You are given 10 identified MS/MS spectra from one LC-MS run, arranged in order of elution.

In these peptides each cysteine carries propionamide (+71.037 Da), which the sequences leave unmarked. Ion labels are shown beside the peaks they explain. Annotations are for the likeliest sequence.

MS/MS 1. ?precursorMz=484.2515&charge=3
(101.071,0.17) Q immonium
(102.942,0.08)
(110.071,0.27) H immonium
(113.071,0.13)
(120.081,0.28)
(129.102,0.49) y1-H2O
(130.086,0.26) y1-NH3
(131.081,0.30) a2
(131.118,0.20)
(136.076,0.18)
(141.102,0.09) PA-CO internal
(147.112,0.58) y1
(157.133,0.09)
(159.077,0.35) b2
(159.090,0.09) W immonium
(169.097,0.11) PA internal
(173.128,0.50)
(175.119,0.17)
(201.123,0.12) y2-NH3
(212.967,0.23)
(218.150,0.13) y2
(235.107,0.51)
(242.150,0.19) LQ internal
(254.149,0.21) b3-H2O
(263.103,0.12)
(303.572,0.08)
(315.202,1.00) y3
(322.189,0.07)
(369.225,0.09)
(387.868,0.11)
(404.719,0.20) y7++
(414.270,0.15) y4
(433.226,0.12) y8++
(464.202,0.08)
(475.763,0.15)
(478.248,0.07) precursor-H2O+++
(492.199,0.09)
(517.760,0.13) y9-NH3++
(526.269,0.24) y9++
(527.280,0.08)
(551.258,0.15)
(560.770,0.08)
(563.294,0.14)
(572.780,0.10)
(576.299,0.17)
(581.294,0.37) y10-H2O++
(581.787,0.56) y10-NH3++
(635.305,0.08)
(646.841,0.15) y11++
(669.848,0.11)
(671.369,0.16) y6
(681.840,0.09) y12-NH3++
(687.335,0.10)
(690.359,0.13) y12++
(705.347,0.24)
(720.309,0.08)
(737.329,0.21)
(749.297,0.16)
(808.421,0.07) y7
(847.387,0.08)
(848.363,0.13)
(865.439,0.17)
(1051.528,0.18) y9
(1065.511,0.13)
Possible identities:
* ASLQWGHQEVPAK (prob. 99%)

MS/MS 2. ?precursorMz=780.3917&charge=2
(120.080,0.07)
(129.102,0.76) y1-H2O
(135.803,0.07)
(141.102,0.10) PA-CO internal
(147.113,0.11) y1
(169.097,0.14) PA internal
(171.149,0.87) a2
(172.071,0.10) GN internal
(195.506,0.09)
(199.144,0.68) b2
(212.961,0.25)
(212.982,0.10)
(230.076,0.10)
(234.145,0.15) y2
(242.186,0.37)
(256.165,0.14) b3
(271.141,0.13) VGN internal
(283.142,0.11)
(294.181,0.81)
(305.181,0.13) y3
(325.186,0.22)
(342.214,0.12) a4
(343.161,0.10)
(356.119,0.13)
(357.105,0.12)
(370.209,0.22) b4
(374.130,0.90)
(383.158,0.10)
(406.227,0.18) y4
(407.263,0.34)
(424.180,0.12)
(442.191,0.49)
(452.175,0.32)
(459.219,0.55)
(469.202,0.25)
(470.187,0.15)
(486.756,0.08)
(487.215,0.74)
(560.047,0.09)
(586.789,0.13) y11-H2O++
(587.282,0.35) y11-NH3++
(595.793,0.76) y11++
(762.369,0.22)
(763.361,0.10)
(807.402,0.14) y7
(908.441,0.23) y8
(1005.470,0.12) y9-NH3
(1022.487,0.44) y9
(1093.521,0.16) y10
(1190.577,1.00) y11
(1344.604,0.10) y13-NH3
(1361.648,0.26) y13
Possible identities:
* VVGNPANTNCLTASK (prob. 99%)

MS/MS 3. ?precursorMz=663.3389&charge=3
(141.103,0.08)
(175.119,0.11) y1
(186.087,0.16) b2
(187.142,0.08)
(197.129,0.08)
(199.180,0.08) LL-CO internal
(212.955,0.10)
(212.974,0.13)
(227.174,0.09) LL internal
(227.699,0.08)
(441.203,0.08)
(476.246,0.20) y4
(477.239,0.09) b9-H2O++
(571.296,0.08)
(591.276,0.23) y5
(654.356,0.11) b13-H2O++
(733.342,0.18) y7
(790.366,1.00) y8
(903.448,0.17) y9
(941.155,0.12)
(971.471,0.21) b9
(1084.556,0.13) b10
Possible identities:
* ANLEKAQSELLGAADEATR isolated at M+1 (prob. 90%)

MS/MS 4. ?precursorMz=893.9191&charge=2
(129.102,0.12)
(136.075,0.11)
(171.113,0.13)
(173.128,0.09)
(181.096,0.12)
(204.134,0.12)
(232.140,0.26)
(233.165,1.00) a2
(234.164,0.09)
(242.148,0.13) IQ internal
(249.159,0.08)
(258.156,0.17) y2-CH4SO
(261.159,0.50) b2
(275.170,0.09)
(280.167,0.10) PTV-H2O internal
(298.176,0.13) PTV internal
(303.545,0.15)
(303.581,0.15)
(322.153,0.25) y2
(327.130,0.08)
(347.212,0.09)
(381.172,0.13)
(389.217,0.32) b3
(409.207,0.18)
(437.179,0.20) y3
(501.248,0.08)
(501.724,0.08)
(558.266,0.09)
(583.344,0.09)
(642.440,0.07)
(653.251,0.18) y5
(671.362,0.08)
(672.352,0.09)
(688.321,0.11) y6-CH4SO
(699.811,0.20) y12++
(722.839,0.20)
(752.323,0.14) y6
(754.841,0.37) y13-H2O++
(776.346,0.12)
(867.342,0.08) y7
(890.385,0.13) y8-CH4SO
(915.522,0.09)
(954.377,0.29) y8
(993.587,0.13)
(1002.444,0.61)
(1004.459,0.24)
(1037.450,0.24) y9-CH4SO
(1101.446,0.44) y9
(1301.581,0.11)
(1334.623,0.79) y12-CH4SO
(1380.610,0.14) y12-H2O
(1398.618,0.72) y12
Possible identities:
* FIQPTVFSDVTDDM(ox)R (prob. 99%)

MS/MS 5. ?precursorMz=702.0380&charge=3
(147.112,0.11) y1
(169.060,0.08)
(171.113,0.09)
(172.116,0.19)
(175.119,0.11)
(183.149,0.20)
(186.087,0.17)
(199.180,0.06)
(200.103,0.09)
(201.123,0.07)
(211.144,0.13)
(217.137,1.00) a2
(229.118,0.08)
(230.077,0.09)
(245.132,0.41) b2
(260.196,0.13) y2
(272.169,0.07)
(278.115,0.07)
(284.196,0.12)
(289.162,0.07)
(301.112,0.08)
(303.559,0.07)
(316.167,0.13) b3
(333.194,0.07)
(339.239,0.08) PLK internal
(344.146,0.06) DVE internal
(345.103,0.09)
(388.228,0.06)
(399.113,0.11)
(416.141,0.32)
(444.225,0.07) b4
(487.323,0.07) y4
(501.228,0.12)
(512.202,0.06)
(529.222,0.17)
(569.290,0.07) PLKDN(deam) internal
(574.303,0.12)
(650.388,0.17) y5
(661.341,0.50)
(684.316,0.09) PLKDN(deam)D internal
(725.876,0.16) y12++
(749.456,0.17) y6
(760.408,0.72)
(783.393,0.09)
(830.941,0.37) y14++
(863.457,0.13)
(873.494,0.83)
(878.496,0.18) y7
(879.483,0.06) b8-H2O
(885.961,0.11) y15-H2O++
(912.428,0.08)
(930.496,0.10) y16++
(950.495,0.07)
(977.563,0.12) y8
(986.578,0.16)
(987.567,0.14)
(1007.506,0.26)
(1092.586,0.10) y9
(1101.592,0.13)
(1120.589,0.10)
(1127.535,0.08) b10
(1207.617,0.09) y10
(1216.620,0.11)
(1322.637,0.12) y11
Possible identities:
* MLAQPLKDN(deam)DVEVYNIIK (prob. 98%)

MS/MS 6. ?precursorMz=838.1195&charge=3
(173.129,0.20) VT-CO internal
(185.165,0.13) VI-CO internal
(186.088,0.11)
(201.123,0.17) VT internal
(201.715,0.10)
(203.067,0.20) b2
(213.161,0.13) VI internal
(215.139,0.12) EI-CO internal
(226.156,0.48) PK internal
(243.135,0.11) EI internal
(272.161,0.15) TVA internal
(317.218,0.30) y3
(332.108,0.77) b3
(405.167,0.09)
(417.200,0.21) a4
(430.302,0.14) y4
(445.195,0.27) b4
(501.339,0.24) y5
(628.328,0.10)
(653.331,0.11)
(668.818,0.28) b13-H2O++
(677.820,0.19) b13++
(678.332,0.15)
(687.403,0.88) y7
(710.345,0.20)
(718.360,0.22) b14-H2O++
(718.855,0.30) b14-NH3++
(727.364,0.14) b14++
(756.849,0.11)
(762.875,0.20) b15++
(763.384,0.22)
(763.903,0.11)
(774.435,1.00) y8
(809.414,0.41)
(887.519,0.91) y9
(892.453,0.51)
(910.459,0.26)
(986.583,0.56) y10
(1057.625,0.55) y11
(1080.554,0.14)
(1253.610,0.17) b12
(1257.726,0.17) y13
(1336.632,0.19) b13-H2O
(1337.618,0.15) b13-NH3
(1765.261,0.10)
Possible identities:
* SDEIPKPSQDGVTVAVISGEALGIK isolated at M+2 (prob. 99%)

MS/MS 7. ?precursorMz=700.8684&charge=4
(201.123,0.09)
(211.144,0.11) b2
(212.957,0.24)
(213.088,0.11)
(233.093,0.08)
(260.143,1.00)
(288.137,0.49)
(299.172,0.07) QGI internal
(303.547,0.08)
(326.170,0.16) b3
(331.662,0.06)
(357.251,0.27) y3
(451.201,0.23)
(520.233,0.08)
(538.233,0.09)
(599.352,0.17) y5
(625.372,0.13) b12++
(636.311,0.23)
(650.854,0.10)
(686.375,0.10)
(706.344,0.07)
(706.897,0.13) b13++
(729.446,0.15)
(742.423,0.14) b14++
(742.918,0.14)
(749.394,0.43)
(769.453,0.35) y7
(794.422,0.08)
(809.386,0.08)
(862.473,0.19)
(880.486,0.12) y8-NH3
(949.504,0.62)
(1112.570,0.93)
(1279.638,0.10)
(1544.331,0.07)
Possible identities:
* LPDPLILHPGPVYAMDGDQGINQPIK isolated at M+2 (prob. 85%)

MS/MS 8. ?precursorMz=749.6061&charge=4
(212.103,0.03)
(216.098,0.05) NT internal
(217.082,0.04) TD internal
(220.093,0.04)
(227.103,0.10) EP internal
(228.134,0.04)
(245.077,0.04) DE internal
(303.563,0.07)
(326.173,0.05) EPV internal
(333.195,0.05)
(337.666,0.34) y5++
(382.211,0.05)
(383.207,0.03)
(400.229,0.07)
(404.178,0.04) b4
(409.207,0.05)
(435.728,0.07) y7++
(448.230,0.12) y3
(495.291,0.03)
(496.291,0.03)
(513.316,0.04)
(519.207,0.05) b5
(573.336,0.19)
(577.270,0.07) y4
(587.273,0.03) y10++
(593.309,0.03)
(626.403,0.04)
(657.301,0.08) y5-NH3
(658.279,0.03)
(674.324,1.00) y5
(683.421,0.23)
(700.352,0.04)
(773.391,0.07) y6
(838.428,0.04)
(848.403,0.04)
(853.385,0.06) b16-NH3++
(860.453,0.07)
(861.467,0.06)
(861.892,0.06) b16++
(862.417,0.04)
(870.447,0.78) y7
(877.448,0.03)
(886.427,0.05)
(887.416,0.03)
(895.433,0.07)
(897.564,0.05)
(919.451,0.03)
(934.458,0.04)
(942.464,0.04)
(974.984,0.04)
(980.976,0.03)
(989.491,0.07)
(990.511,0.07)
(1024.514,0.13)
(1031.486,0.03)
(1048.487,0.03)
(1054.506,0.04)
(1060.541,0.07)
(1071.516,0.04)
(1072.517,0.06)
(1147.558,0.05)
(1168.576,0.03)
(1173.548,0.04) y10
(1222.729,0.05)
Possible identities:
* TSNTDGVNSFLDKVDEVSSEPVPESWR isolated at M+1 (prob. 90%)

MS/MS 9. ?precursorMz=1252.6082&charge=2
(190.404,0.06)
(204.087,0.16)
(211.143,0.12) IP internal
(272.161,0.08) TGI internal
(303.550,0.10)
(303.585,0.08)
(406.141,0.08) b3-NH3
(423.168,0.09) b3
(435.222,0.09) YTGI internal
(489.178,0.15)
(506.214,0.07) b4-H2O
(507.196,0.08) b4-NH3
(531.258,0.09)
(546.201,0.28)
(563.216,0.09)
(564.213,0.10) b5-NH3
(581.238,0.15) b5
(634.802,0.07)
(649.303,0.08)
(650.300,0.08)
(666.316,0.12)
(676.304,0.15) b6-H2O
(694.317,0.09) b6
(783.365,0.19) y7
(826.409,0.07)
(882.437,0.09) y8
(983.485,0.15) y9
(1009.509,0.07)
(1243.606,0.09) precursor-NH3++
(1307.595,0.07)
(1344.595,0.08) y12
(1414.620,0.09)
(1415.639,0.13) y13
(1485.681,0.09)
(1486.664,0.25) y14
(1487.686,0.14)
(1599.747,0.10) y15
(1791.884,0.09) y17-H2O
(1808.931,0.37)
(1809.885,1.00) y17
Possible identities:
* QMYTGIPIIAAN(deam)MDTVGTFEMAK isolated at M+1 (prob. 90%)

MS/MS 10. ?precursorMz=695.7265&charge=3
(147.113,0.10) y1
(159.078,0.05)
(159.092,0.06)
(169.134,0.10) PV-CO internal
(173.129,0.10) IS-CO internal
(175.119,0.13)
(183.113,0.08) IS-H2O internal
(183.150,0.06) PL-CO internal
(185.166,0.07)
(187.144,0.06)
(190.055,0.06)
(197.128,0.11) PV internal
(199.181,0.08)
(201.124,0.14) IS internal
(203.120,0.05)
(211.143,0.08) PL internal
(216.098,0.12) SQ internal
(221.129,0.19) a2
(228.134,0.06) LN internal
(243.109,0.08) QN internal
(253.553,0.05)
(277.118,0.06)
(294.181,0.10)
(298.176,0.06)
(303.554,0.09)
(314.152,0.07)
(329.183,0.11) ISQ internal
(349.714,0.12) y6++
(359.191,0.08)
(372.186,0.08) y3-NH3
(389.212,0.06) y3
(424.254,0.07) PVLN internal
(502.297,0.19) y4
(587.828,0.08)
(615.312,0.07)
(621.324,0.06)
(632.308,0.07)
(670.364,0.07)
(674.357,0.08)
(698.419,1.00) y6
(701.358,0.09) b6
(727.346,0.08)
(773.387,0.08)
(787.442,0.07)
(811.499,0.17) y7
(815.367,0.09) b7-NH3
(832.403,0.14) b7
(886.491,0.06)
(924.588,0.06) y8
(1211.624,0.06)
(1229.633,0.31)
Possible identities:
* TFQNPLMISQLLPVLNQK isolated at M+1 (prob. 90%)

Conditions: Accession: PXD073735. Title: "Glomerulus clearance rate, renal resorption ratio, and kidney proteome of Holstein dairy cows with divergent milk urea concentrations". The sample was prepared from Bos taurus. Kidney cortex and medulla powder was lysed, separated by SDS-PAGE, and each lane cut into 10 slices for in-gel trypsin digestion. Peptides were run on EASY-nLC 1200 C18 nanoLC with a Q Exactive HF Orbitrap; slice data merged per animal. Peptides were generated by digestion with trypsin. Acquisition was done on Q Exactive HF.